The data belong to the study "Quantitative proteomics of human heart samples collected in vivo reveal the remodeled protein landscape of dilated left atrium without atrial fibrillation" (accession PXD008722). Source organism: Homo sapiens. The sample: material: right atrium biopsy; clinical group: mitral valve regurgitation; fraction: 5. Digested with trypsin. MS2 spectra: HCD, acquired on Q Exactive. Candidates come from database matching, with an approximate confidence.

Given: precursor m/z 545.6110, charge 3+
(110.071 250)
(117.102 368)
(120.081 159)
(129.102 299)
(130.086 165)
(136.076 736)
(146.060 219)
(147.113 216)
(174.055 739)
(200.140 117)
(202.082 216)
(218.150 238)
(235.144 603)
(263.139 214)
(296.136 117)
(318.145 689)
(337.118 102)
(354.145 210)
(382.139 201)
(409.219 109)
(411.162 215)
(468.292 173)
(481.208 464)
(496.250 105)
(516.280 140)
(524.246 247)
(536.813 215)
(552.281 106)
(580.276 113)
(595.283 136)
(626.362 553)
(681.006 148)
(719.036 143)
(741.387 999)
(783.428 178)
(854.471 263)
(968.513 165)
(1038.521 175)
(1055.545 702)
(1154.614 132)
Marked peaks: 110.07 (immonium H) | 129.10 (y1-H2O) | 130.09 (y1-NH3) | 136.08 (immonium Y) | 147.11 (y1) | 200.14 (y2-H2O) | 202.08 (int(SN)) | 218.15 (y2) | 235.14 (int(YV-CO)) | 263.14 (int(YV)) | 296.14 (int(GTH)) | 318.15 (b2) | 354.15 (int(W(+31.99)Y-CO)) | 382.14 (int(W(+31.99)Y)) | 409.22 (int(GTHI)) | 411.16 (int(DGTH)) | 468.29 (y4) | 481.21 (b3) | 552.28 (a4) | 580.28 (b4) | 626.36 (y6) | 741.39 (y7) | 854.47 (y8) | 968.51 (y9) | 1038.52 (y10-NH3) | 1055.55 (y10) | 1154.61 (y11)
Candidate peptides: {"VW(+31.99)YVSNIDGTHIAK": "90%"}
Mods: dioxidation on W2
Molecular formula: C74H111N19O23
Precursor error: +0.7 ppm
Share of listed intensity explained: 74%
Backbone bonds with an ion: 10 of 13
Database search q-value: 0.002
Source protein: Glucose-6-phosphate isomerase (GPI, P06744)
Residues: 181-194
Organism: Homo sapiens
Stretches of unproven order: V1-W2, G9-T10, H11-I12